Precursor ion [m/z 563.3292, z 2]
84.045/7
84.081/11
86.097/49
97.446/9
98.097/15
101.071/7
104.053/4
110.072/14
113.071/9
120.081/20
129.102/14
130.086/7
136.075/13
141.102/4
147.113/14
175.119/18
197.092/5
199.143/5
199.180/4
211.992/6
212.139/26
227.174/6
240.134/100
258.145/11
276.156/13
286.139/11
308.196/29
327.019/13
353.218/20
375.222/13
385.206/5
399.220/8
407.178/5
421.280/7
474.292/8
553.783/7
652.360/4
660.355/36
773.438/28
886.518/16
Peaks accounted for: 147.113 y1; 276.156 y2; 375.222 y3; 474.292 y4; 660.355 y6; 773.438 y7; 886.518 y8; 240.134 b2; 353.218 b3; 652.360 b6; 129.102 y1-18; 130.086 y1-17; 258.145 y2-18; 98.097 a1; 212.139 a2; 199.143 int. VV; 199.180 int. IL-28; 227.174 int. IL; 286.139 int. GEV; 385.206 int. GEVV; 399.220 int. LGEV; 84.045 imm. E-18; 84.081 imm. K-17; 86.097 imm. L/I
Putative peptide: [+26.0157]-VNILGEVVEK
Assignment confidence: probable
Modifications: an acetaldehyde adduct on the N-terminus
Calculated monoisotopic mass: 1124.6441 Da
Error: -0.2 ppm
Share of listed intensity explained: 72%
Bonds covered: 7 of 9
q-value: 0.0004
Protein's organism: Mus musculus
Observed mass: 1124.644 Da
Order taken from the database: V1-N2, G5-E6

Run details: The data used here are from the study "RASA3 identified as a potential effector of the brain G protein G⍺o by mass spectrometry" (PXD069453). Sample from Mus musculus. Sample details: material: whole brain lysate immunoprecipitate; treatment: anti-Gαo IP, GDP; dose: 100 µM nucleotide; extract: gel plug in-gel tryptic digest. Proteolysis was carried out with trypsin. Data were collected with HCD fragmentation on Q Exactive Plus.